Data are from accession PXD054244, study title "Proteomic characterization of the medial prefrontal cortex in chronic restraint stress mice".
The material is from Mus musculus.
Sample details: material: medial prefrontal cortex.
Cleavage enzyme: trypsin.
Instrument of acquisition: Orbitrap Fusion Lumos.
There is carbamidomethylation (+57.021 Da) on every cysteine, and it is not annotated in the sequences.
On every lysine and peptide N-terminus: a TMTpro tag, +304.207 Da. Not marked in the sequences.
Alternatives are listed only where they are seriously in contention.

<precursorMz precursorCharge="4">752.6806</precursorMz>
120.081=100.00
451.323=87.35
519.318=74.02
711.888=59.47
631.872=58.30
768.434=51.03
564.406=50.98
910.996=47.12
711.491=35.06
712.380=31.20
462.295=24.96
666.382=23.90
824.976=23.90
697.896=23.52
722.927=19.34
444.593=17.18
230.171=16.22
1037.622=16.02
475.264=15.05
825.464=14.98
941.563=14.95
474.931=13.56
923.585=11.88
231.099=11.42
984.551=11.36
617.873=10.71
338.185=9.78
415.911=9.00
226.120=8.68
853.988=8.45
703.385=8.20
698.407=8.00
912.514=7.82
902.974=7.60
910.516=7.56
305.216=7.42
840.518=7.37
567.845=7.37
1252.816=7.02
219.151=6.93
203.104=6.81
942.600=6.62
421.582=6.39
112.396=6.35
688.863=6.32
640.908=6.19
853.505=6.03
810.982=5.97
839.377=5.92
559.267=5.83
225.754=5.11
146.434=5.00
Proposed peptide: KADNPQCLLGDFVTEFLK - 99%
PTMs: only the fixed ones; Monoisotopic mass: 3006.6670 Da; Share of listed intensity explained: 64%; Cleavages seen: 12 of 17; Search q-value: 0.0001; Protein match: Rab3 GTPase-activating protein catalytic subunit (Rab3gap1, Q80UJ7); Taxon: Mus musculus; Stretches of unproven order: K1-D3, G10-D11, F12-V13, E15-F16
Peak annotations: {"120.081": "Imm-F", "451.323": "y1", "519.318": "b4^2", "711.888": "b7^2", "631.872": "b6^2", "768.434": "b8^2", "564.406": "y2", "910.996": "b11^2", "462.295": "b3^2", "824.976": "b9^2", "1037.622": "b4", "941.563": "y5", "923.585": "b3", "231.099": "internal TE", "226.120": "internal PQ", "305.216": "intact tag", "840.518": "y4", "567.845": "b5^2", "203.104": "internal TE-28"}